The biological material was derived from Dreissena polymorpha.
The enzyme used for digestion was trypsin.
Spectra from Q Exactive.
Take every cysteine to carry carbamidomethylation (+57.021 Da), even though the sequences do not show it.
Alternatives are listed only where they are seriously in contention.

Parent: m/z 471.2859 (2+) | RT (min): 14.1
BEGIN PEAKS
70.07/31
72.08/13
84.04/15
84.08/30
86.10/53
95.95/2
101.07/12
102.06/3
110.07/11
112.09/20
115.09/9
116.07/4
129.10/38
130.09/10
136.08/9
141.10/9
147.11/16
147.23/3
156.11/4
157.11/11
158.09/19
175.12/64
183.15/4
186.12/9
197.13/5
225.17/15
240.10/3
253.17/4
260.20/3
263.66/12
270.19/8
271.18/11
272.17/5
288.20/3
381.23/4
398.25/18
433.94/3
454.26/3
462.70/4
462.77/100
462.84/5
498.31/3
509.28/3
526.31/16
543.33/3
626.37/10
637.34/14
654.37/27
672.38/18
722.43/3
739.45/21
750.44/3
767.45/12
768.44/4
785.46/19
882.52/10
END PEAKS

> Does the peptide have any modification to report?
No, there is none to report.

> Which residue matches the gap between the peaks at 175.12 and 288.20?
That is a gap of 113.08, so it matches leucine or isoleucine (L/I) (residue mass 113.08).

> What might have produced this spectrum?
RLQQQLR [0.99]

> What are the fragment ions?
462.77 precursor-NH3²⁺
175.12 y1
86.10 immonium L/I
654.37 b5
739.45 a6
112.09 immonium R-NH3
158.09 y1-NH3
785.46 y6
398.25 b3
672.38 y5
526.31 b4
84.04 immonium Q-NH3
637.34 b5-NH3
263.66 b4²⁺
101.07 immonium Q
767.45 b6
157.11 y1-H2O
271.18 y2-NH3
626.37 a5
270.19 b2
768.44 y6-NH3
381.23 b3-NH3
253.17 b2-NH3
288.20 y2
498.31 a4
509.28 b4-NH3

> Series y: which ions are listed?
y1, y2, y5 and y6.

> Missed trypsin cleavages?
1; cleavage was missed after R1.

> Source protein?
FERM domain-containing protein (DPMN_055454, A0A9D4CQT9), residues 506 to 512; number of other genes with the same peptide: 2.